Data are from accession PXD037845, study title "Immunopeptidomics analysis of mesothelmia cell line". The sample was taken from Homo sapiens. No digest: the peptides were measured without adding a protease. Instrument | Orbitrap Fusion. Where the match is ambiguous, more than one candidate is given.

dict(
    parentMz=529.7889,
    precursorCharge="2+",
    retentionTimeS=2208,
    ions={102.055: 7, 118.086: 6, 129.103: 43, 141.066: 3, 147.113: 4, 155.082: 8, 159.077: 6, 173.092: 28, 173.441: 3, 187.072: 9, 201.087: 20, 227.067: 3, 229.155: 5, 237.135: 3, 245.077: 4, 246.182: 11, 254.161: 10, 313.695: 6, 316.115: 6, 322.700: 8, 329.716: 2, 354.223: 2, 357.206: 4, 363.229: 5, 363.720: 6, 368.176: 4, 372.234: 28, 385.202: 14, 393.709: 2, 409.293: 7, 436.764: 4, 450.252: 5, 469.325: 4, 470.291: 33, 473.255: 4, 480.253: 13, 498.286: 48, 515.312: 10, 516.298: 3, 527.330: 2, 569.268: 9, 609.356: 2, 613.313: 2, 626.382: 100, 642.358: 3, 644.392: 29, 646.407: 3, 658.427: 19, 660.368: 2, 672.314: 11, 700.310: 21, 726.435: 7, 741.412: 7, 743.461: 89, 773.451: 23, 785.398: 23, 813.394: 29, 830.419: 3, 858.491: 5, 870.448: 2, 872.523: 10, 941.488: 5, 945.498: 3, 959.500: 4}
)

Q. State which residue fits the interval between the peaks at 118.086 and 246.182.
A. Spacing 128.096 -> lysine (K), residue mass 128.095.

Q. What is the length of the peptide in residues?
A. Number of residues: 9.

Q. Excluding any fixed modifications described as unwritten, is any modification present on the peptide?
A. Modifications to report: none.

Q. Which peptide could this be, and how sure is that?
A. AEDPRMIKV (prob. 0.99)

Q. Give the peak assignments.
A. y1 118.086, y2 246.182, y5 646.407, y6 743.461, y6++ 372.234, y7 858.491, b2 201.087, b3 316.115, b5 569.268, b6 700.310, b7 813.394, b8 941.488, y2-NH3 229.155, y6-NH3 726.435, y6-NH3++ 363.720, a2 173.092, a6 672.314, a7 785.398, int PRM 385.202, int PRMI 498.286, int PRMIK 626.382, Imm-E 102.055

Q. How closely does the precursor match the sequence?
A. Theoretical m/z = 529.7868, thus error = +4.0 ppm.

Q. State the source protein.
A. Cytochrome c oxidase assembly protein COX11, mitochondrial (COX11, Q9Y6N1), residues 244 to 252.